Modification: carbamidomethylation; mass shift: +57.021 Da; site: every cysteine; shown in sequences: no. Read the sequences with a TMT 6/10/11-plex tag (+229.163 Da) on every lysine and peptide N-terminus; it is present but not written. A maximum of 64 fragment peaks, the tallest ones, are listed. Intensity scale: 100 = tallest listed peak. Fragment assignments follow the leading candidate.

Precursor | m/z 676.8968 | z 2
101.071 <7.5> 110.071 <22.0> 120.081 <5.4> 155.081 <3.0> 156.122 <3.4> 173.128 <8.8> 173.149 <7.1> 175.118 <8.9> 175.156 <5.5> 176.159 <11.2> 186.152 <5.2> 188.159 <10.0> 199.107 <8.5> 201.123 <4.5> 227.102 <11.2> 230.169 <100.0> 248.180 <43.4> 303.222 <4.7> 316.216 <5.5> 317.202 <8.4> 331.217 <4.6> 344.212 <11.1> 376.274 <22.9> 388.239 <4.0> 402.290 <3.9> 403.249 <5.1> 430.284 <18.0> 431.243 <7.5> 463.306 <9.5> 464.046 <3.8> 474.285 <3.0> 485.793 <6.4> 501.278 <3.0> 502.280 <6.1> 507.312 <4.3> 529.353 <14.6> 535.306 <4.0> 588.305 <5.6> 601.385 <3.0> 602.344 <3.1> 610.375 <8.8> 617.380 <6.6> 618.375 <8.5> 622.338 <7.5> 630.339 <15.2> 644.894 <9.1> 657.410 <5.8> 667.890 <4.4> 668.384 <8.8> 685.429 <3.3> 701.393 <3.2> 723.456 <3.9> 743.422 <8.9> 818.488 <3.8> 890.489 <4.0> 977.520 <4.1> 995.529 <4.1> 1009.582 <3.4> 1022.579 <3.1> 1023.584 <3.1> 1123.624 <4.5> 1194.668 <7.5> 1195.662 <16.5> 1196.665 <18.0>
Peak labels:
m/z 230.169: tag ion
m/z 376.274: y1
m/z 630.339: b4
m/z 344.212: b1
m/z 463.306: y2
m/z 743.422: b5
m/z 610.375: y3
m/z 668.384: prec-NH3++
m/z 431.243: b2
m/z 101.071: immonium Q
m/z 502.280: b3
m/z 316.216: a1
m/z 120.081: immonium F
m/z 403.249: a2
m/z 667.890: prec-H2O++
m/z 977.520: b7
m/z 890.489: b6
m/z 723.456: y4
m/z 1009.582: y7
m/z 602.344: a4
m/z 474.285: a3
Proposed sequence: NSAQLFSK (highly likely)
Precursor error: -5.5 ppm; Bonds covered: 7 of 7; Order not fixed by the main ion series: none
Further peaks fit a co-eluting peptide: TGFSLGGQK [z=2] - b2 388.239, b3 535.306, y4 618.375, b4 622.338, y6 818.488, y8 1022.579

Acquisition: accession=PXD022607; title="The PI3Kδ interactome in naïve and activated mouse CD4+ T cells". The sample under study is from Mus musculus. Proteolytic enzyme: trypsin. Measured on Q Exactive Plus (HCD).